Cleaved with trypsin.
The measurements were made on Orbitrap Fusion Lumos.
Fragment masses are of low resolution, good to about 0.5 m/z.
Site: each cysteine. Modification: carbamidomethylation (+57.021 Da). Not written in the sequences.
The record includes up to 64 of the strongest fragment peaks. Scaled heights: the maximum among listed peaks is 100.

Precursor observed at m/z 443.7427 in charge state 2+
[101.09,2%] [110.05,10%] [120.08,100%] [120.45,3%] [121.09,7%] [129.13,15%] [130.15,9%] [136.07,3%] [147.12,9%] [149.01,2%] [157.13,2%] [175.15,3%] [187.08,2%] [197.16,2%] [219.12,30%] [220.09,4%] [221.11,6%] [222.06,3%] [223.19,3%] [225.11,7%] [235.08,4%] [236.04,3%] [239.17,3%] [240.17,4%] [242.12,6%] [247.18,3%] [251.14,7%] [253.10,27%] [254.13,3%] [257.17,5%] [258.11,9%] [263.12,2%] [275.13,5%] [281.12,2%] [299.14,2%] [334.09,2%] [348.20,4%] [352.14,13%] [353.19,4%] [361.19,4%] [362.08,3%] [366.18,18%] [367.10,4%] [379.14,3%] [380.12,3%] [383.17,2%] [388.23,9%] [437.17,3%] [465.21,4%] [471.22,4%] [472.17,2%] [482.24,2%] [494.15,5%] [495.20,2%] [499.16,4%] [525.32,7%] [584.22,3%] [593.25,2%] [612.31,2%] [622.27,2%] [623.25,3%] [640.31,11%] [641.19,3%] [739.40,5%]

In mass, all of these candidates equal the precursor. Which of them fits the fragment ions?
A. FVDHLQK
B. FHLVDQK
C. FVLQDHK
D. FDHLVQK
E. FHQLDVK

Best fit: A

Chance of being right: 99%
Peak identities:
- 147.12: y1
- 275.13: y2
- 388.23: y3
- 525.32: y4
- 640.31: y5
- 739.40: y6
- 247.18: b2
- 499.16: b4
- 612.31: b5
- 129.13: y1-H2O
- 257.17: y2-H2O
- 258.11: y2-NH3
- 622.27: y5-H2O
- 623.25: y5-NH3
- 219.12: a2
- 334.09: a3
- 471.22: a4
- 110.05: H immonium
- 641.19: y5 isotope